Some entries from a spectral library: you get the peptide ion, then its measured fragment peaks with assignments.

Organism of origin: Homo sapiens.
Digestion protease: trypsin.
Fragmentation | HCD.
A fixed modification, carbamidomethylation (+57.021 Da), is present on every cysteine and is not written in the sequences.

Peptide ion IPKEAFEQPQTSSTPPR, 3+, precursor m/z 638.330
pk 115.087 10 / pk 120.081 15 (immonium F) / pk 129.103 6 / pk 175.120 6 (y1+) / pk 183.150 4 (a2+) / pk 187.145 7 / pk 198.124 6 (internal QP-CO) / pk 211.145 4 (b2+) /
pk 226.120 31 (internal QP) / pk 226.154 9 (internal PK) / pk 240.099 3 (internal EQ-H2O) / pk 258.109 4 (internal EQ) / pk 272.172 4 (y2+) / pk 277.119 5 (internal FE) / pk 309.156 4 (internal PQT-H2O) / pk 327.167 8 (internal PQT) /
pk 352.199 9 (y3-NH3+) / pk 369.226 35 (y3+) / pk 415.708 5 / pk 416.734 5 / pk 426.241 4 / pk 464.237 4 / pk 468.228 5 / pk 470.274 16 (y4+) /
pk 472.251 8 (b8++) / pk 476.748 24 (y9-H2O++) / pk 477.244 26 (y9-NH3++) / pk 485.753 57 (y9++) / pk 520.777 7 (b9++) / pk 528.265 5 / pk 529.287 5 / pk 539.324 5 (b5+) /
pk 540.777 6 (y10-H2O++) / pk 557.307 34 (y5+) / pk 563.310 4 / pk 573.306 5 (internal PKEAF) / pk 626.986 3 / pk 644.339 55 (y6+) / pk 650.352 4 / pk 655.862 4 /
pk 686.393 8 (b6+) / pk 701.365 4 / pk 702.350 10 (internal PKEAFE) / pk 727.379 5 (y7-H2O+) / pk 733.356 5 / pk 745.386 100 (y7+) / pk 797.423 6 (b7-H2O+) / pk 812.392 3 /
pk 813.386 5 / pk 815.434 17 (b7+) / pk 830.407 25 / pk 832.453 7 / pk 844.470 5 / pk 855.440 4 (y8-H2O+) / pk 856.423 10 (y8-NH3+) / pk 873.446 18 (y8+) /
pk 891.945 4 (y16-NH3++) / pk 900.451 4 (y16++) / pk 925.480 5 (b8-H2O+) / pk 926.471 9 (b8-NH3+) / pk 935.458 4 / pk 943.492 52 (b8+) / pk 952.490 8 (y9-H2O+) / pk 970.499 51 (y9+)
Confidence: confident, 99%

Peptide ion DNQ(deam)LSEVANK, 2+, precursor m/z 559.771
pk 84.045 6 (immonium E-H2O) / pk 84.082 19 (immonium K-NH3) / pk 86.097 69 (immonium L/I) / pk 87.056 6 (immonium N) / pk 88.040 38 (a1+) / pk 101.072 4 / pk 102.056 12 (immonium E) / pk 120.082 7 /
pk 128.082 6 / pk 129.103 44 (y1-H2O+) / pk 130.087 12 (y1-NH3+) / pk 136.076 10 / pk 143.045 8 / pk 147.113 25 (y1+) / pk 171.113 5 (internal VA) / pk 173.129 4 (internal LS-CO) /
pk 175.119 19 / pk 185.056 26 / pk 195.040 13 / pk 197.129 5 / pk 199.181 15 / pk 201.124 8 (internal LS) / pk 202.083 19 (a2+) / pk 212.067 21 (b2-H2O+) /
pk 213.051 29 (b2-NH3+) / pk 215.139 8 / pk 217.082 14 (internal SE) / pk 226.119 10 / pk 229.118 5 (internal EV) / pk 230.078 92 (b2+) / pk 244.093 6 (internal NQ(deam)) / pk 244.130 9 (y2-NH3+) /
pk 261.156 33 (y2+) / pk 286.150 7 / pk 294.146 4 / pk 296.089 6 / pk 297.157 4 / pk 312.156 8 / pk 315.168 5 (y3-NH3+) / pk 316.150 13 (internal SEV) /
pk 324.083 8 / pk 331.125 6 (a3+) / pk 331.198 11 / pk 332.193 45 (y3+) / pk 341.109 9 (b3-H2O+) / pk 342.093 32 (b3-NH3+) / pk 359.120 55 (b3+) / pk 375.198 4 /
pk 387.189 5 (internal SEVA) / pk 391.159 7 / pk 409.172 15 / pk 427.183 26 / pk 431.262 26 (y4+) / pk 455.180 5 (b4-NH3+) / pk 480.171 5 / pk 489.173 12 /
pk 498.176 9 / pk 630.315 6 (y6-NH3+) / pk 647.337 100 (y6+) / pk 760.421 46 (y7+) / pk 862.431 4 / pk 889.469 18 (y8+) / pk 890.460 14 / pk 891.476 8
Confidence: confident, 99%

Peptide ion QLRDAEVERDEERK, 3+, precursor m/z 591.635
pk 129.103 43 (y1-H2O+) / pk 130.087 19 (y1-NH3+) / pk 147.113 25 (y1+) / pk 175.119 41 / pk 196.144 4 / pk 197.129 26 / pk 199.181 4 / pk 214.154 12 (a2+) /
pk 223.108 8 / pk 225.123 6 (b2-NH3+) / pk 226.119 6 / pk 246.181 9 / pk 303.213 21 (y2+) / pk 304.161 31 / pk 306.159 7 / pk 329.192 6 /
pk 352.669 10 / pk 361.198 8 / pk 416.262 6 / pk 416.717 10 (y6++) / pk 432.258 29 (y3+) / pk 433.203 9 / pk 466.723 14 / pk 513.279 30 (b4+) /
pk 527.358 14 / pk 530.774 24 (y8++) / pk 542.934 23 / pk 548.233 8 / pk 548.937 100 / pk 558.288 4 / pk 559.271 14 / pk 561.301 17 (y4+) /
pk 566.762 13 / pk 567.276 11 / pk 574.273 7 / pk 579.955 12 / pk 584.311 4 (b5+) / pk 585.632 25 (precursor-H2O+++) / pk 585.964 43 (precursor-NH3+++) / pk 606.804 19 (b10++) /
pk 624.282 7 / pk 630.813 23 (y10++) / pk 657.324 4 / pk 658.316 7 (y5-H2O+) / pk 671.325 24 (b11++) / pk 676.324 13 (y5+) / pk 685.361 7 (a6+) / pk 688.323 17 (y11++) /
pk 695.345 7 (b6-H2O+) / pk 696.333 13 (b6-NH3+) / pk 713.358 54 (b6+) / pk 727.839 6 / pk 735.849 18 (b12++) / pk 757.860 7 (y12-NH3++) / pk 758.360 7 (y12-NH3++ M+1) / pk 812.425 11 (b7+) /
pk 814.399 6 (y13-NH3++) / pk 815.394 8 (y6-NH3+) / pk 818.359 9 / pk 872.363 7 / pk 913.461 4 / pk 936.351 8 / pk 941.473 18 (b8+) / pk 944.436 9 (y7-NH3+)
Confidence: confident, 99%